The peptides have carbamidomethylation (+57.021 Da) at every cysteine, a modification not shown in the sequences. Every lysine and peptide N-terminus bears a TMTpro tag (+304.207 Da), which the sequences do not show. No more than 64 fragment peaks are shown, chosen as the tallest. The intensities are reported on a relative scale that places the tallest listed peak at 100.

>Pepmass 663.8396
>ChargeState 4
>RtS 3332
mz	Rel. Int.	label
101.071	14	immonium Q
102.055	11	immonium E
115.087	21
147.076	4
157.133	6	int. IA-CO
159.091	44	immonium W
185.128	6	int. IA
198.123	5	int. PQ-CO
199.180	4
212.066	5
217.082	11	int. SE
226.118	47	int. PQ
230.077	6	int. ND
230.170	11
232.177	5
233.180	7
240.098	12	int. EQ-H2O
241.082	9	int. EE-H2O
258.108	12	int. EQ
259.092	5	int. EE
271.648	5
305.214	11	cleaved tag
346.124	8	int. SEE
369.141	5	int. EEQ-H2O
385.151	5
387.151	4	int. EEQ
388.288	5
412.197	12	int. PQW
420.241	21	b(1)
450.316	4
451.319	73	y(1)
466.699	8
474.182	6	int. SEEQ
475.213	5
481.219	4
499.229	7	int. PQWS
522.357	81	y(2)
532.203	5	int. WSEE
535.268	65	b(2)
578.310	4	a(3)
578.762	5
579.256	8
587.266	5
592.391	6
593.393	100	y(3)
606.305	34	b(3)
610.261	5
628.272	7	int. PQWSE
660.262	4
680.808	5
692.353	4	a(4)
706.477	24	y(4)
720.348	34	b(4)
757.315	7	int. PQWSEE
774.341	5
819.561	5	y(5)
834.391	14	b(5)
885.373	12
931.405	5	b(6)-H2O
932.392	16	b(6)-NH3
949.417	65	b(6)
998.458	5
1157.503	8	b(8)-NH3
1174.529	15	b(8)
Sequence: DDANNDPQWSEEQLIAAK
Match confidence: confident
Modifications: only the fixed ones
Formula: C102[13C]14H180N26[15N]4O40
Monoisotopic mass: 2651.3324 Da
Mass error: -1.2 ppm
Share of listed intensity explained: 84%
Bond coverage: 12 of 17
Source protein: Bifunctional phosphoribosylaminoimidazole carboxylase/phosphoribosylaminoimidazole succinocarboxamide synthetase (PAICS, P22234)
Protein positions: 132-149
Species: Homo sapiens
Precursor neutral mass: 2651.329 Da
Residues the ladder does not order: P7-Q8, W9-Q13

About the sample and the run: This one is from Homo sapiens. Sample details: strain: HEK293; material: cells; fraction: 2. Cleavage enzyme: trypsin. The instrument in this experiment was Q Exactive; ions were fragmented by HCD.